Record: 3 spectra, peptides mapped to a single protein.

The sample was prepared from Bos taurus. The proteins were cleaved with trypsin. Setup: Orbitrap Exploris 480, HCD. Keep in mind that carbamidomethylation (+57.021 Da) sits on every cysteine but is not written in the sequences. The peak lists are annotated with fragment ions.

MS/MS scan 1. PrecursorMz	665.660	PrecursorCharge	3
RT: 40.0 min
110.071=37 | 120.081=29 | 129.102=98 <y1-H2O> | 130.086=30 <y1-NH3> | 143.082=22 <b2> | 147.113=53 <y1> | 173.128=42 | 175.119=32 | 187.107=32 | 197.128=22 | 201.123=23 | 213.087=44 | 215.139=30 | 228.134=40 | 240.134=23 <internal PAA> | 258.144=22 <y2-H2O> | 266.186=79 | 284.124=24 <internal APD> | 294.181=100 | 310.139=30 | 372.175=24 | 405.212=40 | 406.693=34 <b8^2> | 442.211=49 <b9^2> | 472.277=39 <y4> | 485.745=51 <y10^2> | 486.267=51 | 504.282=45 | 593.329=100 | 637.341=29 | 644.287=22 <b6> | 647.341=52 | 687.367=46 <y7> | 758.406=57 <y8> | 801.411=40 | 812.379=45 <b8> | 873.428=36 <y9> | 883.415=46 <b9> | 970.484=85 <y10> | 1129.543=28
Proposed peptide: AAEKDEPAAAAPDAGASPVEK, 0.99

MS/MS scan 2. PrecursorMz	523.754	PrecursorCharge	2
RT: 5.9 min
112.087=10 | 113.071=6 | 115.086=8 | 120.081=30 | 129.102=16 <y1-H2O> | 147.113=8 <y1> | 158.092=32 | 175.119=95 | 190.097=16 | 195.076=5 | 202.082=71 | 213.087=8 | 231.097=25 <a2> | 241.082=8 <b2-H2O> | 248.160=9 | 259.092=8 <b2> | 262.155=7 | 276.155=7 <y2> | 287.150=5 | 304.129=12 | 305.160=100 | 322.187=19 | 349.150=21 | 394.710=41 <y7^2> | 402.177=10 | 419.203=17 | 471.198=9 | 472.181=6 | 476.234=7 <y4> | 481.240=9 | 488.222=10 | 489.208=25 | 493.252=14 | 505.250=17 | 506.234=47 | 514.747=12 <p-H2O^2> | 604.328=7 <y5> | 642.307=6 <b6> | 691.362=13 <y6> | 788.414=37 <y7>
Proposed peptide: EEPSKAEEK, 0.99

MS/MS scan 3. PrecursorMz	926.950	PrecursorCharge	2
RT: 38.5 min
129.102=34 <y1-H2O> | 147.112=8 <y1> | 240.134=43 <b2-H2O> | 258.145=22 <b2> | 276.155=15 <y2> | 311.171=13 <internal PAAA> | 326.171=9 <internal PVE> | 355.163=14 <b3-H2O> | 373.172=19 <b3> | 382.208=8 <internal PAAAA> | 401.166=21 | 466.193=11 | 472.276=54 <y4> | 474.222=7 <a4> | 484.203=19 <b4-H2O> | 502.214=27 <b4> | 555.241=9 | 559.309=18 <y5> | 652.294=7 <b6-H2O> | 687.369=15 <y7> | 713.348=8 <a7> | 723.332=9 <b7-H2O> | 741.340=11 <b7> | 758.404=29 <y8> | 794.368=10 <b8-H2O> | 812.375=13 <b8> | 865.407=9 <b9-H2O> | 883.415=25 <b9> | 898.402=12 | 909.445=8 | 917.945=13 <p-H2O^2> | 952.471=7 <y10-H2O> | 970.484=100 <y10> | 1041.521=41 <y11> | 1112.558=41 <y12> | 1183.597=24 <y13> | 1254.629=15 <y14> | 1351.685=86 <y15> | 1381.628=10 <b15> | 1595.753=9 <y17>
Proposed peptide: EKDEPAAAAPDAGASPVEK, 0.99

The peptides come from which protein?
Myristoylated alanine-rich C-kinase substrate (MARCKS, P12624).

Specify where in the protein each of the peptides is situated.
AAEKDEPAAAAPDAGASPVEK (84-104), EKDEPAAAAPDAGASPVEK (86-104), EEPSKAEEK (261-269).

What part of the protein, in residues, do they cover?
The coverage comes to 30 of 333 residues, or 9%.